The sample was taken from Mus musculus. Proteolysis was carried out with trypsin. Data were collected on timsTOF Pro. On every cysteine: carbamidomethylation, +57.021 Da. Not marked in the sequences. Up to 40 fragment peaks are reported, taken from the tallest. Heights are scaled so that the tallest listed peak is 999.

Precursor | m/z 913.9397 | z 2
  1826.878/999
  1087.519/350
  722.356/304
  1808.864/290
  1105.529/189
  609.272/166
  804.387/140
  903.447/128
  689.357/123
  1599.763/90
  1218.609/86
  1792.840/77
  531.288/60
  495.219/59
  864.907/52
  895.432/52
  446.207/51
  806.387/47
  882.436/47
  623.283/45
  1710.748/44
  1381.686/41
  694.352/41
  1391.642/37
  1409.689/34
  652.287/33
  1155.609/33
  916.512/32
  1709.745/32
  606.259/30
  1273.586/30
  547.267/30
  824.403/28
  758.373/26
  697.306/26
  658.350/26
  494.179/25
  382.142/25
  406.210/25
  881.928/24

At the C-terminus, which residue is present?
The residue is arginine (R).

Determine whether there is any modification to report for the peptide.
Yes. Mods: oxidation on M4 and oxidation on W7.

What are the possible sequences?
* VQAM[Oxidation]YIW[Oxidation]VDGTGEGLR, probable

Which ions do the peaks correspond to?
1826.878 → parent
1087.519 → y10-18
722.356 → b6
1105.529 → y10
609.272 → b5
804.387 → y8
903.447 → y9
689.357 → y7
1599.763 → y14
1218.609 → y11
531.288 → y5
446.207 → b4
1381.686 → y12
382.142 → int. AM[Oxidation]Y

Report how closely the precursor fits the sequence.
Taking 913.9407 as the calculated m/z, the error equals -1.1 ppm.

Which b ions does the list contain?
b4, b5 and b6.